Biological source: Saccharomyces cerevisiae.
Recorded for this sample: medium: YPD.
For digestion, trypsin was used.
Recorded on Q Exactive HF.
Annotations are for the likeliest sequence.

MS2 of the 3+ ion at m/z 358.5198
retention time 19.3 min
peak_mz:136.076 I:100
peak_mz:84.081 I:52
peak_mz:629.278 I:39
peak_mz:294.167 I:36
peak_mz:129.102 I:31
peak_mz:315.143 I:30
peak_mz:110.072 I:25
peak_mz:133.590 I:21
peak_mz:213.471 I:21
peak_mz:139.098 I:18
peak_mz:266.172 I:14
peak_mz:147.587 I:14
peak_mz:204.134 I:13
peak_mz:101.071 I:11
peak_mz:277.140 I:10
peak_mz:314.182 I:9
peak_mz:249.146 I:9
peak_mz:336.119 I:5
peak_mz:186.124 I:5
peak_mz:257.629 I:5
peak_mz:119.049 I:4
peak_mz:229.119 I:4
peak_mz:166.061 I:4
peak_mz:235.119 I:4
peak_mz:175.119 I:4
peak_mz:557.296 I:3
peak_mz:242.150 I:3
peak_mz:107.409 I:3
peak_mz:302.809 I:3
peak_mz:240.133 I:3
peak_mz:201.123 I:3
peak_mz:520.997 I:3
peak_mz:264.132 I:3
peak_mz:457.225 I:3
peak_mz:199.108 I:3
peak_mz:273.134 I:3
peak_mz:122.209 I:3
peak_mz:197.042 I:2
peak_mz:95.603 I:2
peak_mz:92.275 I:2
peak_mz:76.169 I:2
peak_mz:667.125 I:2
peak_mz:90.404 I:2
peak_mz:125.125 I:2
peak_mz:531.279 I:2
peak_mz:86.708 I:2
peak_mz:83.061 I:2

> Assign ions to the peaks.
mz,ion
204.134,y2 +GK
294.167,b2 +RH
147.587,b2^2
457.225,b3 +Y
229.119,b3^2
257.629,b4^2 +G
629.278,b5 +D
315.143,b5^2
129.102,y1-18
186.124,y2-18
314.182,y3-18
277.140,b2-17
266.172,a2
242.150,internal-LQ
336.119,internal-YGD
84.081,K-17 immonium
101.071,Q immonium
110.072,H immonium
136.076,Y immonium

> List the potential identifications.
RHYGDLQGK (fairly high)

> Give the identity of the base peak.
Ion Y immonium is the peak at m/z 136.076: the immonium ion of tyrosine.

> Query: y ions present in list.
y2.